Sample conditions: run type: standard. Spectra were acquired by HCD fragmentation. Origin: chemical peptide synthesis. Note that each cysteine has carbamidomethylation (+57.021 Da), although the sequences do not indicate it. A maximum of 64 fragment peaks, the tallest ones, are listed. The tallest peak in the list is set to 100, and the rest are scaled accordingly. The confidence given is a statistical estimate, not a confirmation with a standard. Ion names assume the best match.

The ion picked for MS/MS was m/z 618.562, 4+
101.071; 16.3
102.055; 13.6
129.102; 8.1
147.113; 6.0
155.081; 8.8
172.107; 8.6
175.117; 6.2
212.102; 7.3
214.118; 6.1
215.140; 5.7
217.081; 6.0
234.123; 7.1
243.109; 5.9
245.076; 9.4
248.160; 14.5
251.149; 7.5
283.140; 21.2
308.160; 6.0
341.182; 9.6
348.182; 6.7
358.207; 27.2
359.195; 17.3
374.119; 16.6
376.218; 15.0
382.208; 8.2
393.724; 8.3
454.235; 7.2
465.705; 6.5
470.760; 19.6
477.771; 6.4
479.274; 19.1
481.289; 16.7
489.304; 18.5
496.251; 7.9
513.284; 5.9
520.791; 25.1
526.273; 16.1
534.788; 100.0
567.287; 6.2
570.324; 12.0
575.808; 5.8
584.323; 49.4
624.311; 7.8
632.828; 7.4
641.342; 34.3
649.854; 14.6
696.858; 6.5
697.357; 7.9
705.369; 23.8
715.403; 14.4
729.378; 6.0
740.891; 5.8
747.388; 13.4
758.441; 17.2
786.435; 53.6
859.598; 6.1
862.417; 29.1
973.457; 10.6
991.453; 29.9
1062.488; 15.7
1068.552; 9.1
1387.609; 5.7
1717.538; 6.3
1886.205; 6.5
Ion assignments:
147.11 → y1
248.16 → y2
376.22 → y3
489.30 → y4
747.39 → y6
862.42 → y7
991.45 → y8
1062.49 → y9
212.10 → b2
481.29 → b4
715.40 → b6
358.21 → b6++
786.44 → b7
393.72 → b7++
470.76 → b9++
1068.55 → b10
534.79 → b10++
584.32 → b11++
641.34 → b12++
705.37 → b13++
740.89 → b14++
129.10 → y1-H2O
359.20 → y3-NH3
729.38 → y6-H2O
973.46 → y8-H2O
308.16 → b3-NH3
526.27 → b10-NH3++
575.81 → b11-NH3++
632.83 → b12-NH3++
696.86 → b13-NH3++
758.44 → a7
155.08 → internal PG
214.12 → internal VN
217.08 → internal ED-CO
243.11 → internal NQ
245.08 → internal ED
283.14 → internal PGQ
374.12 → internal EDE
382.21 → internal PGQV
496.25 → internal PGQVN
624.31 → internal PGQVNQ
101.07 → Q immonium
102.06 → E immonium
697.36 → b13-NH3++ isotope
First choice: NPIRPHAPGQVNQAEDEEIQTK
Confidence: 0.99
Competing matches: none close
Modifications: none | Chemical formula: C104H167N33O37 | Monoisotopic mass: 2470.2201 Da | Matched intensity: 81% | Bonds covered: 16 of 21 | Neutral mass: 2470.219 Da | Stretches of unproven order: N1-P2, I3-R4, P5-H6, P8-G9